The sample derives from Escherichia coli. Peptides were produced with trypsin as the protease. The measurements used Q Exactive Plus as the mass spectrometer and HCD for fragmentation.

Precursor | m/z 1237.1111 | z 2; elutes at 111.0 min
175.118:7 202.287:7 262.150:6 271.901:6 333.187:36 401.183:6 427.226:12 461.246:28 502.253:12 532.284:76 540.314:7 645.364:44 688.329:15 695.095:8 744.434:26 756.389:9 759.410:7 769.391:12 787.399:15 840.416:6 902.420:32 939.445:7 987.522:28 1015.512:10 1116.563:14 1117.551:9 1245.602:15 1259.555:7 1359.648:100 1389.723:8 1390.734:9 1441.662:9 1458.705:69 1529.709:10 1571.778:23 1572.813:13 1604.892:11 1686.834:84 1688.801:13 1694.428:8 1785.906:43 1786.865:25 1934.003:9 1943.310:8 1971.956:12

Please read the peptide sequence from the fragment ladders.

The precursor, m/z 1237.1111 with charge state 2+, has neutral mass 2472.208 Da.

Take water plus a proton (19.018) as the start and read the y series from the C-terminus:
y1 175.118: +156.100 = R
y2 262.150: +87.032 = S
y3 333.187: +71.037 = A
y4 461.246: +128.059 = Q
y5 532.284: +71.038 = A
y6 645.364: +113.080 = L/I
y7 744.434: +99.070 = V
y9 987.522: +243.088 = a gap, perhaps D + Q, or E + N, or G + W
y10 1116.563: +129.041 = E
y11 1245.602: +129.039 = E
y12 1359.648: +114.046 = N
y13 1458.705: +99.057 = V
y14 1571.778: +113.073 = L/I
y ion 1971.956: +400.178 = a stretch that the mass alone does not identify
Taking the last y ion from MH+ leaves 501.26 = a stretch that the mass alone does not identify

b series read N-terminus first; origin at a proton (1.007):
b ion 502.253: +501.246 = a stretch that the mass alone does not identify
b ion 688.329: +186.076 = W
b ion 787.399: +99.070 = V
b ion 902.420: +115.021 = D
b ion 1015.512: +113.092 = L/I

Result: <501.246>WVDLVNEE<243.088>VLAQASR, incomplete where a mass is shown. L = Leu or Ile.

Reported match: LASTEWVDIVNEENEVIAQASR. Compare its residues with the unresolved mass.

The gap of 501.246 is LASTE, calculated 501.243.
The gap of 243.088 is NE, calculated 243.086.
Peptide mass: 2472.213 Da (calculated).

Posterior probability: 0.99
Interpreted peaks:
y1: 175.118
y2: 262.150
y3: 333.187
internal WVD: 401.183
y4: 461.246
b5: 502.253
y5: 532.284
y6: 645.364
b6: 688.329
y7: 744.434
b7-H2O: 769.391
b7: 787.399
b8: 902.420
y9: 987.522
b9: 1015.512
y10: 1116.563
y11: 1245.602
y12: 1359.648
y13: 1458.705
y14: 1571.778
y15: 1686.834
y16: 1785.906
y17: 1971.956